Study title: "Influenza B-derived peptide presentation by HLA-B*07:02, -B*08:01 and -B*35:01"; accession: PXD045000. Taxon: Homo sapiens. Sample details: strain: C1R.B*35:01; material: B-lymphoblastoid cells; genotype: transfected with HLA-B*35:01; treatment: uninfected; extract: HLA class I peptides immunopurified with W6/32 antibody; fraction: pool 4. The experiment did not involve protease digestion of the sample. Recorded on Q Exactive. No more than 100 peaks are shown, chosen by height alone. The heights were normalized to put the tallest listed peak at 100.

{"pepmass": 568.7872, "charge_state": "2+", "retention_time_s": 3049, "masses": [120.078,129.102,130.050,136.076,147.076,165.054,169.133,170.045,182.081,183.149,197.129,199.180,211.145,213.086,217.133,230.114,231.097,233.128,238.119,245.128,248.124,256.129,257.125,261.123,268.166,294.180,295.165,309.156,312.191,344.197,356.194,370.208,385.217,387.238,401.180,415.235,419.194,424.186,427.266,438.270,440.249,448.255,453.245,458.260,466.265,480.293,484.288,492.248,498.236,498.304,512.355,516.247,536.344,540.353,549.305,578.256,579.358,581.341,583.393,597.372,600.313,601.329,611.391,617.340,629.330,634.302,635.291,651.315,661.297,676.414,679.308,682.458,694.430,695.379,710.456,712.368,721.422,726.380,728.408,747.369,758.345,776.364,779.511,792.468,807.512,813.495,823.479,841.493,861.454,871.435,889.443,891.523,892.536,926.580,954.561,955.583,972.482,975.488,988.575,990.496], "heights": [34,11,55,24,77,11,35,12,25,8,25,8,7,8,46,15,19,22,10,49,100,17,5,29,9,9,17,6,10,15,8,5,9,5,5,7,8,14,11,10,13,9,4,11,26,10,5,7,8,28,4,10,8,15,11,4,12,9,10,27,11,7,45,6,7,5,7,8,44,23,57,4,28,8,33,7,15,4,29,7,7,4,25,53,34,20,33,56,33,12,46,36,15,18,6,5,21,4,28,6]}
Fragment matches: 130.050: y1-NH3, 136.076: imm(Y), 147.076: y1, 230.114: y2-H2O, 231.097: y2-NH3, 233.128: a2, 238.119: PGT-H2O internal, 248.124: y2, 256.129: PGT internal, 261.123: b2, 294.180: TPI-H2O internal, 312.191: TPI internal, 419.194: YPGT internal, 424.186: b3, 440.249: y4-H2O, 458.260: y4, 466.265: PGTPI internal, 516.247: PYPGT internal, 578.256: b5, 651.315: a6, 661.297: b6-H2O, 679.308: b6, 758.345: b7-H2O, 776.364: b7, 861.454: a8, 871.435: b8-H2O, 889.443: b8, 972.482: b9-H2O, 990.496: b9
Plausible peptides:
1. YPYPGTPITQ (98%)
Mods: none
Elemental formula: C54H77N11O16
Calculated monoisotopic mass: 1135.5550 Da
Error: +4.3 ppm
Share of listed intensity explained: 38%
Bonds covered: 7 of 9
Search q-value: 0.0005
Observed mass: 1135.560 Da
Residues whose order the peaks leave open: Y1-P2, P4-G5
Further peaks fit a co-eluting peptide: FPVAGQKLIY [z=2] - 182.081: y1, 245.128: b2, 295.165: y2, 344.197: b3, 415.235: b4, 536.344: y4, 600.313: b6, 721.422: y6, 728.408: b7, 841.493: b8, 891.523: y8, 988.575: y9